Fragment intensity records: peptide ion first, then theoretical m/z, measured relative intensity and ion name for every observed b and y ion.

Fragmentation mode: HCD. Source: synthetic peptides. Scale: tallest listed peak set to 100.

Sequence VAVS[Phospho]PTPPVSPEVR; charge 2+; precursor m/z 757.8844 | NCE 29
171.113   9.0 <b2>,
175.119   8.0 <y1>,
274.187   8.0 <y2>,
437.180   4.0 <b4>,
440.748   40.0 <y8²⁺>,
500.283   14.0 <y4>,
587.315   21.0 <y5>,
623.297   3.0 <y11²⁺>,
783.436   13.0 <y7>,
880.489   100.0 <y8>,
981.536   14.0 <y9>,
1078.589   31.0 <y10>

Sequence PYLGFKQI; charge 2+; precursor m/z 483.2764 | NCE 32
132.102   11.0 <y1>,
260.160   12.0 <y2>,
261.123   100.0 <b2>,
353.218   3.0 <y6²⁺>,
374.207   14.0 <b3>,
388.255   26.0 <y3>,
417.729   6.0 <b7²⁺>,
431.229   13.0 <b4>,
535.324   6.0 <y4>,
578.297   15.0 <b5>,
592.345   34.0 <y5>,
705.429   43.0 <y6>,
834.451   5.0 <b7>,
868.493   24.0 <y7>

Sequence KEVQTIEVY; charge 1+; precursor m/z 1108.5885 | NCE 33
182.081   5.0 <y1>,
258.145   28.0 <b2>,
281.150   5.0 <y2>,
357.213   45.0 <b3>,
485.272   42.0 <b4>,
523.276   5.0 <y4>,
586.320   49.0 <b5>,
699.404   94.0 <b6>,
828.446   100.0 <b7>,
927.515   87.0 <b8>

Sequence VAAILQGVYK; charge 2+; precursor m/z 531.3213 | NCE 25
147.113   9.0 <y1>,
171.113   73.0 <b2>,
242.150   60.0 <b3>,
310.176   28.0 <y2>,
354.208   4.0 <y6²⁺>,
355.234   26.0 <b4>,
409.245   3.0 <y3>,
410.750   5.0 <y7²⁺>,
446.269   12.0 <y8²⁺>,
466.266   27.0 <y4>,
468.318   8.0 <b5>,
481.787   4.0 <y9²⁺>,
594.325   31.0 <y5>,
596.377   4.0 <b6>,
653.398   4.0 <b7>,
707.409   95.0 <y6>,
752.466   6.0 <b8>,
820.493   38.0 <y7>,
891.530   100.0 <y8>,
915.530   2.0 <b9>,
962.567   28.0 <y9>

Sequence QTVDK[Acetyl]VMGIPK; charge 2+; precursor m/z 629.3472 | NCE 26
147.113   8.0 <y1>,
230.114   10.0 <b2>,
244.166   100.0 <y2>,
329.182   1.0 <b3>,
357.250   4.0 <y3>,
407.746   1.0 <y7²⁺>,
414.271   14.0 <y4>,
444.209   9.0 <b4>,
465.260   3.0 <y8²⁺>,
514.794   4.0 <y9²⁺>,
545.312   22.0 <y5>,
644.380   23.0 <y6>,
713.383   2.0 <b6>,
814.486   10.0 <y7>,
901.445   2.0 <b8>,
929.512   28.0 <y8>,
1014.529   5.0 <b9>,
1028.581   21.0 <y9>,
1129.629   6.0 <y10>

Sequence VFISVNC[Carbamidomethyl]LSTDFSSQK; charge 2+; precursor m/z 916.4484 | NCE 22
147.113   11.5 <y1>,
247.144   80.8 <b2>,
275.171   7.7 <y2>,
360.228   34.6 <b3>,
362.203   19.2 <y3>,
447.260   23.1 <b4>,
449.235   30.8 <y4>,
546.329   19.2 <b5>,
596.304   15.4 <y5>,
643.788   3.8 <y11²⁺>,
660.372   15.4 <b6>,
693.322   3.8 <y12²⁺>,
711.331   19.2 <y6>,
736.838   15.4 <y13²⁺>,
793.380   65.4 <y14²⁺>,
812.378   26.9 <y7>,
820.402   11.5 <b7>,
866.914   7.7 <y15²⁺>,
899.411   80.8 <y8>,
933.486   11.5 <b8>,
1012.495   34.6 <y9>,
1172.525   34.6 <y10>,
1236.593   3.8 <b11>,
1286.568   100.0 <y11>,
1383.661   3.8 <b12>,
1385.637   19.2 <y12>,
1472.669   53.9 <y13>,
1585.753   11.5 <y14>

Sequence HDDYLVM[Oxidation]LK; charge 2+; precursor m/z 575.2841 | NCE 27
147.113   33.0 <y1>,
253.093   100.0 <b2>,
260.197   33.0 <y2>,
322.637   2.0 <b5²⁺>,
368.120   30.0 <b3>,
372.172   12.0 <b6²⁺>,
407.232   35.0 <y3>,
445.689   27.0 <b7²⁺>,
506.301   19.0 <y4>,
531.183   20.0 <b4>,
619.385   15.0 <y5>,
644.267   36.0 <b5>,
743.336   50.0 <b6>,
782.448   24.0 <y6>,
890.371   34.0 <b7>,
897.475   55.0 <y7>,
1003.455   14.0 <b8>,
1012.502   81.0 <y8>